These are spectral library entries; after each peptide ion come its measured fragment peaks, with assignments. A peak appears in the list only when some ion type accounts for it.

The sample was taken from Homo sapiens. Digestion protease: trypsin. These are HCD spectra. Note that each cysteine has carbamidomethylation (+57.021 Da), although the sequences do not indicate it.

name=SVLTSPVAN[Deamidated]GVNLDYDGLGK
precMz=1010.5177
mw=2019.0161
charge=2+
#mass/charge,RA,assignment
129.103,458,y1-H2O
136.076,352,immonium Y
147.113,180,y1
159.113,733,a2
169.134,580,internal PV-CO
185.092,145,internal SP
187.108,999,b2
197.128,671,internal PV
201.124,190,internal LD-CO
204.134,266,y2
215.140,290,internal LT
228.134,156,internal NL
229.119,145,internal LD
266.150,184,internal SPV-H2O
268.165,223,internal PVA
284.160,349,internal SPV
300.193,298,b3
374.240,307,y4
383.229,179,b4-H2O
470.262,195,b5-H2O
652.333,310,y6
767.363,273,y7
994.479,188,y9
1150.575,273,y11
1265.590,208,y12
1266.603,214,y12 13C
1336.651,217,y13
Confidence in the match: 0.99